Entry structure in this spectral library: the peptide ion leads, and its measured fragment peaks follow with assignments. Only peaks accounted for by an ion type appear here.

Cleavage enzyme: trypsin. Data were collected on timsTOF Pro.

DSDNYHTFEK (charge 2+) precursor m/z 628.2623
mz:415.168 ab:8 = internal-NYH
mz:423.226 ab:18 = y3
mz:515.223 ab:48 = internal-HTFE
mz:524.268 ab:34 = y4
mz:527.235 ab:13 = y8^2+
mz:561.745 ab:14 = y9-H2O^2+
mz:570.746 ab:10 = y9^2+
mz:571.247 ab:13 = y9^2+ iso1
mz:619.758 ab:18 = p-NH3^2+
mz:661.326 ab:100 = y5
mz:732.252 ab:24 = b6
mz:815.287 ab:25 = b7-H2O
mz:833.315 ab:8 = b7
mz:938.441 ab:12 = y7
mz:1053.455 ab:25 = y8
Reliability: 0.99

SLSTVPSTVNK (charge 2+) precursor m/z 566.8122
mz:243.142 ab:3 = y2-H2O
mz:261.154 ab:4 = y2
mz:288.156 ab:2 = b3
mz:342.209 ab:2 = y3-H2O
mz:371.190 ab:10 = b4-H2O
mz:385.205 ab:5 = internal-STVP
mz:461.265 ab:3 = y4
mz:470.259 ab:4 = b5-H2O
mz:628.328 ab:8 = y6-NH3
mz:645.353 ab:100 = y6
mz:744.419 ab:17 = y7
mz:845.468 ab:11 = y8
mz:932.500 ab:24 = y9
Reliability: 0.99

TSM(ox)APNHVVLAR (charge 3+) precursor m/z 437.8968
mz:229.126 ab:7 = y2-NH3
mz:342.212 ab:19 = y3-NH3
mz:404.739 ab:11 = y7^2+
mz:420.195 ab:15 = internal-APNH
mz:441.277 ab:13 = y4-NH3
mz:444.754 ab:9 = y8-NH3^2+
mz:450.238 ab:12 = internal-NHVV
mz:458.302 ab:100 = y4
mz:488.783 ab:8 = y9^2+
mz:557.371 ab:61 = y5
mz:694.436 ab:85 = y6
mz:808.471 ab:61 = y7
mz:905.529 ab:25 = y8
Reliability: 0.99